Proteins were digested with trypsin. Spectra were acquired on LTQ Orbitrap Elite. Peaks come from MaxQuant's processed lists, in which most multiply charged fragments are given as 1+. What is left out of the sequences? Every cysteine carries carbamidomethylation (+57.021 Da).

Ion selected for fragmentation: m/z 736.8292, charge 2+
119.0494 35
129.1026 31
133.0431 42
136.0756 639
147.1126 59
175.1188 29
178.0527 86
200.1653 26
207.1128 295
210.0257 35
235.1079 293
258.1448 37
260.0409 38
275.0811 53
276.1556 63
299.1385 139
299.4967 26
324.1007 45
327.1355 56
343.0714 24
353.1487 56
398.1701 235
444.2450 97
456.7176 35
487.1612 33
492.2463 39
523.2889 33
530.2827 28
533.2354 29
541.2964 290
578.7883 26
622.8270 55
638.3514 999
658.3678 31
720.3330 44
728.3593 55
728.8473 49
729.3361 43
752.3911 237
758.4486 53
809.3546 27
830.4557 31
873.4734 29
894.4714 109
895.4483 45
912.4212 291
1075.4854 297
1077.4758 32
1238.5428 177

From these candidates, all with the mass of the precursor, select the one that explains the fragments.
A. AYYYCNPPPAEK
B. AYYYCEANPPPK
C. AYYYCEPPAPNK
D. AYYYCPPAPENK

Pick A, AYYYCNPPPAEK. The counts of b and y ions that match are 12 for A, 8 for B, 8 for C and 8 for D.

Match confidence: secure, 99%
Matched peaks: 147.1126 is y1, 276.1556 is y2, 444.2450 is y4, 541.2964 is y5, 638.3514 is y6, 752.3911 is y7, 912.4212 is y8, 456.7176 is y8^2, 1075.4854 is y9, 1238.5428 is y10, 235.1079 is b2, 398.1701 is b3, 129.1026 is y1-18, 258.1448 is y2-18, 523.2889 is y5-18, 207.1128 is a2, 275.0811 is internal CN, 299.1385 is internal YY-28, 324.1007 is internal YC, 327.1355 is internal YY, 487.1612 is internal YYC, 492.2463 is internal PPPAE, 133.0431 is immonium C(cam), 136.0756 is immonium Y